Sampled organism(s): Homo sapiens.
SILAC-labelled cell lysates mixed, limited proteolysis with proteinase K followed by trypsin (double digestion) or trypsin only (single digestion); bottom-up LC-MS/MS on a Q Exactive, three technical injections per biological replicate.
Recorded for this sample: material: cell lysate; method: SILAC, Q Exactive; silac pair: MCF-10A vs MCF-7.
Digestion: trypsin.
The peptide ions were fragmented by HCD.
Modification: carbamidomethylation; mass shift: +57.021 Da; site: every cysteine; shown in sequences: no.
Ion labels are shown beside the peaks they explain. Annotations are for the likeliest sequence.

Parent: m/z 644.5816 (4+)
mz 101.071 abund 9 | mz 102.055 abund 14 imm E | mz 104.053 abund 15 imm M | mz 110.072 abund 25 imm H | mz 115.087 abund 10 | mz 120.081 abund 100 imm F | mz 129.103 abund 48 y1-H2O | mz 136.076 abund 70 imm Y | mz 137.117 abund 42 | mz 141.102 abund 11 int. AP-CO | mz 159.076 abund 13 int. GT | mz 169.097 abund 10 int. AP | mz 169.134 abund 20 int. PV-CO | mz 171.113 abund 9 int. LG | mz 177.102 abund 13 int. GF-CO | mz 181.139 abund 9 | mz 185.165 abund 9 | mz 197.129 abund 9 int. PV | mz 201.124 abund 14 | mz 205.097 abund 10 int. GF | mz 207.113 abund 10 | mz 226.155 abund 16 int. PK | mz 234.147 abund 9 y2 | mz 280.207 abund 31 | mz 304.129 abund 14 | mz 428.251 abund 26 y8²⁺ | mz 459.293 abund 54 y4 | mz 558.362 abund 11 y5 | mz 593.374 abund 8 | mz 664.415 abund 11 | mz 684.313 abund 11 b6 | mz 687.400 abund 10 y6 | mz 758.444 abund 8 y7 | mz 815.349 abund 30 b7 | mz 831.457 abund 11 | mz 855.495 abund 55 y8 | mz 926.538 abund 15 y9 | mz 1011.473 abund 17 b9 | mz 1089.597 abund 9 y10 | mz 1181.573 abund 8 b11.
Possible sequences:
  LNDGHFMPVLGFGTYAPAEVPKSK (confidence 99%)
Modified residues: none | Molecular formula: C119H179N29O33S | Precursor mass error: +1.2 ppm | Explained intensity: 78% | Bonds covered: 12 of 23 | Observed mass: 2574.297 Da | Order not fixed by the main ion series: L1-F6, P8-V9, L10-G11, F12-T14, P21-K22, S23-K24